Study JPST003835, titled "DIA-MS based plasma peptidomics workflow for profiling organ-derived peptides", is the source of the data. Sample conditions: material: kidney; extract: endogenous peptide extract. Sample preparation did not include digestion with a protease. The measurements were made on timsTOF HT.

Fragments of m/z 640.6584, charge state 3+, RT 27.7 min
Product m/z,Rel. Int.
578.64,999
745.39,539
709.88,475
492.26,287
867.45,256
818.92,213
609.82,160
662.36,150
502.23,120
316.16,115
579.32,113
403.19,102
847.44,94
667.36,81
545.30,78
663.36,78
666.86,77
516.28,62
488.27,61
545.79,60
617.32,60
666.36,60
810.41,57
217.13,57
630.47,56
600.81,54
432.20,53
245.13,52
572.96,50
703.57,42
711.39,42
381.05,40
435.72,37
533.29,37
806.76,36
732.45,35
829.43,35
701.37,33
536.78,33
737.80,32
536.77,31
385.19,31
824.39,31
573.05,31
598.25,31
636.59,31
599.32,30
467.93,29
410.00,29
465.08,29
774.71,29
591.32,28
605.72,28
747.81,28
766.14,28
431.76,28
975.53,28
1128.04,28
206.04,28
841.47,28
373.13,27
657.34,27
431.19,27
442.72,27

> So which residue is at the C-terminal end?
Tyrosine [Y].

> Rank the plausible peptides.
ADPFASLENKGQAVPRGY (99%)

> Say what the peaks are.
492.26: y4
591.32: y5
662.36: y6
847.44: y8
975.53: y9
488.27: y9^2
545.30: y10^2
609.82: y11^2
666.36: y12^2
709.88: y13^2
745.39: y14^2
818.92: y15^2
867.45: y16^2
578.64: y16^3
431.19: b4
502.23: b5
536.78: y10-17^2
600.81: y11-18^2
657.34: y12-18^2
701.37: y13-17^2
810.41: y15-17^2
403.19: a4
316.16: int PFA
516.28: int PFASL
666.86: y12^2 13C
667.36: y12^2 13C2